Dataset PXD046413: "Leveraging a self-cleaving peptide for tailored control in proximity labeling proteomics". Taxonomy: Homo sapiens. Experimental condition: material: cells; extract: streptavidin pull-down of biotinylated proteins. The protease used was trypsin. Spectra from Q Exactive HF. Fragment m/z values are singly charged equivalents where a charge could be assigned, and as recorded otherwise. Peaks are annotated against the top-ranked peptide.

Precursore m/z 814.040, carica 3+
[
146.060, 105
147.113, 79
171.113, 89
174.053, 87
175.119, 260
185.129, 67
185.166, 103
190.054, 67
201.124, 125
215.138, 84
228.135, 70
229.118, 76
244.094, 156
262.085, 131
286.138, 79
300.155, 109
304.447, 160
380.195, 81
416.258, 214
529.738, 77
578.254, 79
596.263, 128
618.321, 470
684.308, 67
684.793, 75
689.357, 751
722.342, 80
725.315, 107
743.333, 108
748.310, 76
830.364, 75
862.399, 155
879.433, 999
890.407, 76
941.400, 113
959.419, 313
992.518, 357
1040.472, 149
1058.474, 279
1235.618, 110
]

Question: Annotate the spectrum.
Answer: 175.12 -> y1, 416.26 -> y3, 618.32 -> y5, 689.36 -> y6, 879.43 -> y7, 992.52 -> y8, 1235.62 -> y10, 380.20 -> b3, 596.26 -> b5, 743.33 -> b6, 830.36 -> b7, 959.42 -> b8, 1058.47 -> b9, 529.74 -> b9^2, 862.40 -> y7-NH3, 578.25 -> b5-H2O, 725.32 -> b6-H2O, 941.40 -> b8-H2O, 1040.47 -> b9-H2O, 215.14 -> a2, 201.12 -> int. EV-CO, 229.12 -> int. EV, 244.09 -> int. NE, 262.09 -> int. M(ox)N

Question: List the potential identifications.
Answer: ELHSEFSEVM(ox)NEIW(kyn)ASDQIR (confidence 90%)

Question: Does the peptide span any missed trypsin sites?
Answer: None were missed.

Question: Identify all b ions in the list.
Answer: b3, b5, b6, b7, b8 and b9.

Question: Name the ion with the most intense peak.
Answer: m/z 879.433 is assigned as y7, that is, the last 7 residues (WASDQIR), charge 1+.

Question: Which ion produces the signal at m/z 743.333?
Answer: The signal at m/z 743.333 corresponds to b6, namely the first 6 residues (ELHSEF), charge 1+.